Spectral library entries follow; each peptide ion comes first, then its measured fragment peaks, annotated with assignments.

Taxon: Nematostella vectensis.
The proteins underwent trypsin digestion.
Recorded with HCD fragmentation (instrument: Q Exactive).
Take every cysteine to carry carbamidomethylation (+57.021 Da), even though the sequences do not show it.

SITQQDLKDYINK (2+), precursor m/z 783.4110
[
	(110.071;4)
	(119.081;8)
	(129.102;46) (y1-H2O)
	(130.086;16) (y1-NH3)
	(133.043;8)
	(136.076;9) (immonium Y)
	(147.113;23) (y1)
	(173.129;100) (a2)
	(187.144;4)
	(195.076;3)
	(201.123;47) (b2)
	(209.093;8)
	(212.103;4) (int(TQ-H2O))
	(226.118;22)
	(230.114;40) (int(TQ))
	(243.145;7) (y2-H2O)
	(244.129;21) (y2-NH3)
	(254.181;3)
	(257.124;3) (int(QQ))
	(261.156;68) (y2)
	(284.161;10) (b3-H2O)
	(302.170;14) (b3)
	(355.123;3)
	(358.171;4) (int(TQQ))
	(374.239;14) (y3)
	(447.254;3) (y7++)
	(473.201;7) (int(TQQD))
	(520.277;7) (y4-NH3)
	(537.304;24) (y4)
	(560.287;3) (y9-NH3++)
	(586.281;7)
	(615.319;3)
	(619.325;8)
	(623.828;7) (y10-H2O++)
	(624.320;11) (y10-NH3++)
	(624.814;7)
	(633.341;4)
	(652.335;16) (y5)
	(656.832;8)
	(661.314;3)
	(661.801;14)
	(673.319;4) (b6)
	(674.843;8) (y11-NH3++)
	(683.353;64) (y11++)
	(721.291;4)
	(740.379;3)
	(748.384;4)
	(774.408;4) (p-H2O++)
	(774.903;13) (p-NH3++)
	(780.422;13) (y6)
	(876.454;4)
	(893.505;17) (y7)
	(991.507;4) (y8-NH3)
	(1008.535;24) (y8)
	(1029.528;15) (b9)
	(1105.552;4)
	(1119.572;16) (y9-NH3)
	(1136.600;18) (y9)
	(1190.579;3)
	(1192.589;11) (b10)
	(1247.630;7) (y10-NH3)
	(1264.652;7) (y10)
	(1305.678;4) (b11)
	(1365.701;15) (y11)
]
Estimated confidence: near certain

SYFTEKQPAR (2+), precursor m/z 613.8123
[
	(86.097;11)
	(97.936;5)
	(101.071;5) (immonium Q)
	(102.055;5) (immonium E)
	(104.053;5)
	(110.071;16)
	(116.070;3)
	(120.081;45) (immonium F)
	(126.031;3)
	(129.102;57)
	(130.086;4)
	(136.076;16) (immonium Y)
	(140.047;33)
	(147.112;12)
	(167.093;20)
	(168.066;5)
	(175.119;23) (y1)
	(187.144;11)
	(215.138;3)
	(221.128;6) (int(FT-CO))
	(223.108;100) (a2)
	(240.134;5)
	(244.127;3)
	(244.165;3)
	(249.099;4)
	(249.123;3) (int(FT))
	(251.103;49) (b2)
	(266.081;19)
	(266.125;14)
	(284.089;12)
	(300.186;3) (y5++)
	(307.105;5)
	(323.144;4)
	(343.208;36) (y3)
	(360.156;4)
	(398.171;14) (b3)
	(406.221;3) (y7-H2O++)
	(415.230;16) (y7++)
	(441.752;3)
	(471.269;21) (y4)
	(479.759;12) (y8-H2O++)
	(488.764;59) (y8++)
	(490.779;4)
	(519.694;3)
	(570.294;13) (y9++)
	(581.625;6)
	(581.957;3)
	(595.322;3)
	(598.986;4)
	(599.365;28) (y5)
	(604.806;11) (p-H2O++)
	(605.302;13) (p-NH3++)
	(606.315;4)
	(616.342;3)
	(634.318;3)
	(728.401;30) (y6)
	(766.376;3)
	(823.410;4)
	(829.456;43) (y7)
	(874.177;3)
	(935.453;3)
	(976.521;38) (y8)
	(1013.260;11)
	(1082.507;4)
]
Estimated confidence: near certain